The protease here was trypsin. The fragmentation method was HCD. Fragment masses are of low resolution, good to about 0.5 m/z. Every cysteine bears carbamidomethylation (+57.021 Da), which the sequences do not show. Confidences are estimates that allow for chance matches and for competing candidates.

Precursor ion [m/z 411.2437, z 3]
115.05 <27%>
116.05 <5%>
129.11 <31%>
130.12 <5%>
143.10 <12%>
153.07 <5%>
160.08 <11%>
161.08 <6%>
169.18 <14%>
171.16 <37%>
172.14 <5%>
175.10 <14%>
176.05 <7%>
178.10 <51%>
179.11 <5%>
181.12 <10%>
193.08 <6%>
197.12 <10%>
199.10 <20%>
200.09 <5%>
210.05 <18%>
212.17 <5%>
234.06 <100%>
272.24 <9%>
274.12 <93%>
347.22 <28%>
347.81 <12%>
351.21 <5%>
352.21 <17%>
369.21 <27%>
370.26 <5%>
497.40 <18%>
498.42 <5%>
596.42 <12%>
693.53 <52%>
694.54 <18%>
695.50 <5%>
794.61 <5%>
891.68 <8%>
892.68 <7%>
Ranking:
  AAPTPTPVKPPR | almost certain
Elemental formula: C56H94N16O15
Theoretical neutral mass: 1230.7085 Da
Precursor error: +0.7 ppm
Explained intensity: 41%
Cleavages seen: 9 of 11
Cleavage: one end was not made by the enzyme
What each peak is: 115.05 a2, 143.10 b2, 171.16 b4++, 175.10 y1, 212.17 a3, 272.24 y2, 347.22 y6++, 351.21 y3-H2O, 352.21 y3-NH3, 369.21 y3, 370.26 y3 13C, 497.40 y4, 498.42 y4 13C, 596.42 y5, 693.53 y6, 694.54 y6 13C, 794.61 y7, 891.68 y8